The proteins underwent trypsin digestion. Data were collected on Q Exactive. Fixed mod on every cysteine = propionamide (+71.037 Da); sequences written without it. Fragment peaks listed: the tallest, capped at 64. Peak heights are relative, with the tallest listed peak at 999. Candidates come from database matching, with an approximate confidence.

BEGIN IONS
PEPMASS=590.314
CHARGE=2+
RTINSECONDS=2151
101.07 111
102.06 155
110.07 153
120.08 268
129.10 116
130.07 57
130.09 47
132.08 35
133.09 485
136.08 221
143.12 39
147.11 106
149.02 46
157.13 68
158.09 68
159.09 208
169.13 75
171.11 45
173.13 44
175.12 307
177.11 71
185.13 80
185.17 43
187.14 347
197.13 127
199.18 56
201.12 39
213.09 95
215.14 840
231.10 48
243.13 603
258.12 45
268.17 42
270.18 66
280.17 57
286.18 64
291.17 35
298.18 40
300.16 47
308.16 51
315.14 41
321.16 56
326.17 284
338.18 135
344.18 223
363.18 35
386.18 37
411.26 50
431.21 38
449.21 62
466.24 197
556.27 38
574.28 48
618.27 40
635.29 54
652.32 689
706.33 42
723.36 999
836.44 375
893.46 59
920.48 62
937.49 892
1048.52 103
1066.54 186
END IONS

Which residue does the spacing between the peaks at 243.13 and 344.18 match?
Here the gap is 101.05, a match for threonine (T) with its residue mass of 101.05.

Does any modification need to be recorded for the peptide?
None.

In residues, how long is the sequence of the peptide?
9 residues in total.

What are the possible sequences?
#1 LETLAWQYR | 99%

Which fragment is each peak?
m/z 101.07: imm(Q)
m/z 102.06: imm(E)
m/z 136.08: imm(Y)
m/z 157.13: int LA-CO
m/z 158.09: y1-NH3
m/z 159.09: imm(W)
m/z 175.12: y1
m/z 185.13: int LA
m/z 213.09: int ET-H2O
m/z 215.14: a2
m/z 231.10: int ET
m/z 243.13: b2
m/z 258.12: int AW
m/z 268.17: int TLA-H2O
m/z 286.18: int TLA
m/z 315.14: int WQ
m/z 321.16: y2-NH3
m/z 326.17: b3-H2O
m/z 338.18: y2
m/z 344.18: b3
m/z 386.18: int AWQ
m/z 449.21: y3-NH3
m/z 466.24: y3
m/z 652.32: y4
m/z 706.33: y5-NH3
m/z 723.36: y5
m/z 836.44: y6
m/z 937.49: y7
m/z 1048.52: y8-H2O
m/z 1066.54: y8

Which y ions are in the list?
y1, y2, y3, y4, y5, y6, y7 and y8.

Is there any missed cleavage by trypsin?
No missed sites.

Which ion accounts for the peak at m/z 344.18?
m/z 344.18 corresponds to b3, i.e. the first 3 residues (LET), charge 1+.